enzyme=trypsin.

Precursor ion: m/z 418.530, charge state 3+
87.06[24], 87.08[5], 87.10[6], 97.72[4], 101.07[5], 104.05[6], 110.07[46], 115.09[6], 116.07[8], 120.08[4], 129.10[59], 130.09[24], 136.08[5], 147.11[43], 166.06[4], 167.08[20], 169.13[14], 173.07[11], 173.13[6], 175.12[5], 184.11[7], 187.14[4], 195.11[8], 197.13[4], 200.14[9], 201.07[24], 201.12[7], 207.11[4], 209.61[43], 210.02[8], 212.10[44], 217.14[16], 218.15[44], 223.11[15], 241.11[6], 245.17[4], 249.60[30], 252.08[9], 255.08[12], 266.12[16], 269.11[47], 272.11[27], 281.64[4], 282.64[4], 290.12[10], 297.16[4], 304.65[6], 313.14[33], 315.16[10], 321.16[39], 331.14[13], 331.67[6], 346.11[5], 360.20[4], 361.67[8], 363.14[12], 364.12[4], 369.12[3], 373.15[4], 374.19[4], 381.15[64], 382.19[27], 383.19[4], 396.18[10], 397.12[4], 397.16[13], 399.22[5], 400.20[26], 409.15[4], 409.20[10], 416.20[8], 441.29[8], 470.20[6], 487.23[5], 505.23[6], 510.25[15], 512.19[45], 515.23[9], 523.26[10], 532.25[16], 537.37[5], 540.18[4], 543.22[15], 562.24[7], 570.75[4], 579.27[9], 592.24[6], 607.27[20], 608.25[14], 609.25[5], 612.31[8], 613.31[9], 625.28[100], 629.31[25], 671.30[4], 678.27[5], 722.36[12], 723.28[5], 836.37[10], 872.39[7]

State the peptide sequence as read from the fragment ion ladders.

Precursor at m/z 418.530 and 3+, hence neutral mass 1252.568 Da.

y ions: C-terminus first, starting mass water plus a proton (19.018):
y1 147.11: +128.09 = K
y2 218.15: +71.04 = A
y3 321.16: +103.01 = C
y5 532.25: +211.09 = tentatively N + P, order unknown
y6 629.31: +97.06 = P
y8 872.39: +243.08 = tentatively D + Q, or E + N, order unknown
Last y ion to whole peptide (MH+): 381.19 = an open gap

Reading from the N-terminal end, the b series starts at a proton (1.007):
b(n) 382.19: +381.18 = an open gap
b(n) 510.25: +128.06 = Q
b(n) 625.28: +115.03 = D
b(n) 836.37: +211.09 = tentatively N + P, order unknown

b 836.37 plus y 532.25 differs from the neutral mass plus two protons by 114.04 = N
b 836.37 plus y 321.16 differs from the neutral mass plus two protons by 97.05 = P

From these steps alone: <gap 381.18>QDPNPCAK.

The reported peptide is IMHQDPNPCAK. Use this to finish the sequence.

The gap of 381.18 is IMH, calculated 381.183.
Calculated mass 1252.569 Da; observed 1252.568 Da.

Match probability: 99%
Fragment assignments:
  147.11 y1
  218.15 y2
  321.16 y3
  209.61 y4++
  532.25 y5
  629.31 y6
  315.16 y6++
  872.39 y8
  505.23 y9++
  570.75 y10++
  382.19 b3
  510.25 b4
  625.28 b5
  313.14 b5++
  361.67 b6++
  836.37 b7
  129.10 y1-H2O
  130.09 y1-NH3
  200.14 y2-H2O
  201.12 y2-NH3
  400.20 y4-H2O
  515.23 y5-NH3
  562.24 y10-NH3++
  607.27 b5-H2O
  608.25 b5-NH3
  217.14 a2
  173.07 int PC-CO
  184.11 int PN-CO
  201.07 int PC
  212.10 int PN
  241.11 int MH-CO
  266.12 int HQ
  269.11 int MH
  272.11 int PCA
  381.15 int HQD
  397.16 int MHQ
  512.19 int MHQD
  87.06 immonium N
  101.07 immonium Q
  104.05 immonium M
  110.07 immonium H